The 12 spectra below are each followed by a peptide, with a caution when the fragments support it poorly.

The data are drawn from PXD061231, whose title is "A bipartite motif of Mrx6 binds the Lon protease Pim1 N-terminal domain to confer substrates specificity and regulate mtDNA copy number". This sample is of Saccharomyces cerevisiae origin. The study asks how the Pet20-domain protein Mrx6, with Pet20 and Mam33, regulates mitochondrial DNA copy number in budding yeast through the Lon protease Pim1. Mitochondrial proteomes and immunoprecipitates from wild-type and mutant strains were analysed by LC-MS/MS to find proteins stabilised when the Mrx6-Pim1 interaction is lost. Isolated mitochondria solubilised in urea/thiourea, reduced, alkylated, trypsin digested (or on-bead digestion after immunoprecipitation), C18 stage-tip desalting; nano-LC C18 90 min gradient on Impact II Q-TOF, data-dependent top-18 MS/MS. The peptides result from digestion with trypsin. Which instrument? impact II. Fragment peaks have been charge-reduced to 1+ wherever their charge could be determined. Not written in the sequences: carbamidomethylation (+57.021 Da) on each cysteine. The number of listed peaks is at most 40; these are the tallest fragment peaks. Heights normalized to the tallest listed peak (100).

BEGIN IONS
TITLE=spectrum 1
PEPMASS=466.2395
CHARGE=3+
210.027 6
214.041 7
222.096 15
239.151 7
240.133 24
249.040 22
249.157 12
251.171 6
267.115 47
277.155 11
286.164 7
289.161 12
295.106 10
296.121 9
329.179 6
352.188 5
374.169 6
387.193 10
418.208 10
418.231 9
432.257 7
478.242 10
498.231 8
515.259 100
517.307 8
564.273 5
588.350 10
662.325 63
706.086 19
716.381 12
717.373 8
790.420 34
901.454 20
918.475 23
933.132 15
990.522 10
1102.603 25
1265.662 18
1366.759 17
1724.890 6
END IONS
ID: MYLAQKFPENR
Certainty: confident, 99%
Peak annotations: 289.16 = y2, 418.21 = y3, 515.26 = y4, 662.33 = y5, 790.42 = y6, 918.48 = y7, 1102.60 = y9, 1265.66 = y10, 295.11 = b2, 498.23 = y4-NH3, 901.45 = y7-NH3, 717.37 = b6-H2O, 267.12 = a2, 277.16 = int(YL), 374.17 = int(FPE)

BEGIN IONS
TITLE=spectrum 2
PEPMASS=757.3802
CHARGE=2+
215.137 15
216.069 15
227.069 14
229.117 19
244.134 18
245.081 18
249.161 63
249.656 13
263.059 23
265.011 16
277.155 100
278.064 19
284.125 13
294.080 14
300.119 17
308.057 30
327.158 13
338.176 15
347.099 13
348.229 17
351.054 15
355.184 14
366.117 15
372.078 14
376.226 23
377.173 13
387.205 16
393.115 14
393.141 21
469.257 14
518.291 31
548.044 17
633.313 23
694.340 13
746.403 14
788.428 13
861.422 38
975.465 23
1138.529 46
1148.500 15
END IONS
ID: YLVYNDLDTLER
Certainty: confident, 99%
Peak annotations: 518.29 = y4, 633.31 = y5, 746.40 = y6, 861.42 = y7, 975.47 = y8, 1138.53 = y9, 277.16 = b2, 376.23 = b3, 249.16 = a2, 348.23 = a3, 215.14 = int(TL), 229.12 = int(DL)

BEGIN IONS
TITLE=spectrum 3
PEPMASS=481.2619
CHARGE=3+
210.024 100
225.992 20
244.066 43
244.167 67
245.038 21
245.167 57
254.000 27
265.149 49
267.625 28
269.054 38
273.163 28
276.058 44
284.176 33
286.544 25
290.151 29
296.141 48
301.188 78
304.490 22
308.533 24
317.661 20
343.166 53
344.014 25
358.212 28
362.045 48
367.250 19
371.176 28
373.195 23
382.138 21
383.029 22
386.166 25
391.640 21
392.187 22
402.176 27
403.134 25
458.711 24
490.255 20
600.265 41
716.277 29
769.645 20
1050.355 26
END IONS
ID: NDLQEQLPFIPK
Certainty: fairly confident, 90%
Peak annotations: 244.17 = y2, 301.19 = y5^2, 343.17 = b3, 600.27 = b5

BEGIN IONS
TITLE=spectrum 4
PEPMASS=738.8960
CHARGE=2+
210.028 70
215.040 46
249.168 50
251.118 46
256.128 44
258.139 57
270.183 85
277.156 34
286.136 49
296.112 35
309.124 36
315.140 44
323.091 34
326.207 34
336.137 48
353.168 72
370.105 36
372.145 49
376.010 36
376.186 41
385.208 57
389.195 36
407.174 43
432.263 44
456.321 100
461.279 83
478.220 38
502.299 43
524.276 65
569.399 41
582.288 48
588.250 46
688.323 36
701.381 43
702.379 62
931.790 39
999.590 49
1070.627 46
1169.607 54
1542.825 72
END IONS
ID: AGMFAGVDLLANIGK
Certainty: tentative, 60%
Peak annotations: 502.30 = y5, 999.59 = y10, 1070.63 = y11, 407.17 = b4, 478.22 = b5

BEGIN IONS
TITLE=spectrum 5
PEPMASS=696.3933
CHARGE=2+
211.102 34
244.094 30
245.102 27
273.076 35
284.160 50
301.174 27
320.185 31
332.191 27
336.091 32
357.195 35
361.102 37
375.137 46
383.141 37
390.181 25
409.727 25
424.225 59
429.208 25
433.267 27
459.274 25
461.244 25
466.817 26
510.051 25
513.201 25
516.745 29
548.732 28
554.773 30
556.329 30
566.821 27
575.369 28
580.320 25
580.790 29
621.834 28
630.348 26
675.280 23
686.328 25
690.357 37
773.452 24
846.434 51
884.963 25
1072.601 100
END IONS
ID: KFDIVDQLLSTL
Certainty: fairly confident, 90%
Peak annotations: 320.19 = y3, 433.27 = y4, 846.43 = b7, 1072.60 = b9, 580.32 = b10^2, 621.83 = b11-H2O^2

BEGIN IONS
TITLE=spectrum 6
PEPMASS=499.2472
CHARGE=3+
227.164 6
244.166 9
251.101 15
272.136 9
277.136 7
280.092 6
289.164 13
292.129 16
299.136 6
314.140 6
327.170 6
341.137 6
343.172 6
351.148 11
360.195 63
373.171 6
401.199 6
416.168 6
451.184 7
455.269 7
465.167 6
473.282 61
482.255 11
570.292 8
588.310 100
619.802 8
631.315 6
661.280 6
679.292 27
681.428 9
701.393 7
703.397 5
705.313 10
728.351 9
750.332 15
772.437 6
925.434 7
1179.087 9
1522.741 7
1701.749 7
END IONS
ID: TLFHMDSEIFQK
Certainty: tentative, 60%
Peak annotations: 373.17 = b6^2

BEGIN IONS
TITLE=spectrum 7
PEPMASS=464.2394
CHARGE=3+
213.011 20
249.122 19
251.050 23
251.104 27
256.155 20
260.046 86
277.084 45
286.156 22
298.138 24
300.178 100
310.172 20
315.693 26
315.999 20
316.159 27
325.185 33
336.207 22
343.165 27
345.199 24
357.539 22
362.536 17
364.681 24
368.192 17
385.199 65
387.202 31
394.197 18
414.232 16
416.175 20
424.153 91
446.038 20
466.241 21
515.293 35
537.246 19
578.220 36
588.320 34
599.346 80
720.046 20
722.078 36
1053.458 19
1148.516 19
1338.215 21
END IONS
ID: M(+15.99)EFPGLTPVQQK
Certainty: fairly confident, 90%
Peak annotations: 599.35 = y5, 300.18 = y5^2, 277.08 = b2, 424.15 = b3, 578.22 = b5, 325.19 = int(PVQ)

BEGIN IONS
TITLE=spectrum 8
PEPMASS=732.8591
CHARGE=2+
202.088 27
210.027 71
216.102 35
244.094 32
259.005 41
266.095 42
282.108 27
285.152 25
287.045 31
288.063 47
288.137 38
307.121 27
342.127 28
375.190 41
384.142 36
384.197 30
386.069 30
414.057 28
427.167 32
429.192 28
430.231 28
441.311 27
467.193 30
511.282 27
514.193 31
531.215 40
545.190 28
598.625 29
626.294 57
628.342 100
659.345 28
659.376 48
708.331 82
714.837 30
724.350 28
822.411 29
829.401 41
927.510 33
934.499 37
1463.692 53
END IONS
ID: NEWTILGEFEAR
Certainty: fairly confident, 90%
Peak annotations: 708.33 = y6, 934.50 = y8, 244.09 = b2, 531.22 = b4, 514.19 = b4-NH3, 626.29 = b5-H2O, 724.35 = precursor-NH3^2

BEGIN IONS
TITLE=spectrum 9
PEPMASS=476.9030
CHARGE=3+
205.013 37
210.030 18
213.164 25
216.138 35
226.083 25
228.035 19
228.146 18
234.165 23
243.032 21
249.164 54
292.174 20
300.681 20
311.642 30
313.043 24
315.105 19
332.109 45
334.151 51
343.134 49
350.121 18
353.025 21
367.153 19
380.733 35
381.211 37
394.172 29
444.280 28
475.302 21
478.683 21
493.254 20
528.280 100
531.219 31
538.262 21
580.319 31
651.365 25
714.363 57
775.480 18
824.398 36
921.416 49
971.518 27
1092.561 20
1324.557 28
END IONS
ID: YLWSNINNNYK
Certainty: tentative, 60%
Peak annotations: 538.26 = y4, 249.16 = a2

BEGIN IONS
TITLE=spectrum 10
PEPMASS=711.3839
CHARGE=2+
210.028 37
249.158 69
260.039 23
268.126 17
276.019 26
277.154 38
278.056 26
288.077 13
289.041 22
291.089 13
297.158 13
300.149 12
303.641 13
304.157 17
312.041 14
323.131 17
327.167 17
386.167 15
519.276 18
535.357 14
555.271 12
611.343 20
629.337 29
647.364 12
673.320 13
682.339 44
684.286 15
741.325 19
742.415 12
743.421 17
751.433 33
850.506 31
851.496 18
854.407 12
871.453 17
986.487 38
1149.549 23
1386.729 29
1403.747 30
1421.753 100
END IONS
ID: EAANSVVSEIFKK
Certainty: fairly confident, 90%
Peak annotations: 535.36 = y4, 751.43 = y6, 850.51 = y7, 611.34 = y11^2, 386.17 = b4, 1421.75 = precursor

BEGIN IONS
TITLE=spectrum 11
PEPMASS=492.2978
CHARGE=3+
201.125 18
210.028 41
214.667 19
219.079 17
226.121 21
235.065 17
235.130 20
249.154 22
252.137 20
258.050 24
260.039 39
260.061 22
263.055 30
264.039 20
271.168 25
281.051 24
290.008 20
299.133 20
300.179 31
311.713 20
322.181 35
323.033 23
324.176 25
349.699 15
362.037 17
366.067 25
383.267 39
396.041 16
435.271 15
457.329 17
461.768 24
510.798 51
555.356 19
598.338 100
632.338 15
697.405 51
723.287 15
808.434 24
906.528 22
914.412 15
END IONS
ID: TKIIPPQVYIFR
Certainty: fairly confident, 90%
Peak annotations: 435.27 = y3, 598.34 = y4, 697.41 = y5, 461.77 = y7^2, 808.43 = y6-NH3

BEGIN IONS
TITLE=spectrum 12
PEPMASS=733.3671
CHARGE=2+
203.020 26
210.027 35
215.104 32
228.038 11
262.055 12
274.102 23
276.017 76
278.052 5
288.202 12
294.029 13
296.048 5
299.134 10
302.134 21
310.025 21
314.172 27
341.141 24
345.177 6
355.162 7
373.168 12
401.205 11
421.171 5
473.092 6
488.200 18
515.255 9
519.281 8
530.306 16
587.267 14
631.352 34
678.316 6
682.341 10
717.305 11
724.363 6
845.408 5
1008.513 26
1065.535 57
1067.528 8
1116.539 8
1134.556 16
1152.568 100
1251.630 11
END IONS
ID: VDVSGEFTTNQLR
Certainty: confident, 99%
Peak annotations: 288.20 = y2, 530.31 = y4, 631.35 = y5, 1008.51 = y8, 1065.54 = y9, 1152.57 = y10, 1251.63 = y11, 215.10 = b2, 314.17 = b3, 401.21 = b4, 587.27 = b6, 1134.56 = y10-H2O, 724.36 = precursor-H2O^2, 274.10 = int(SGE), 302.13 = int(DVS), 421.17 = int(SGEF)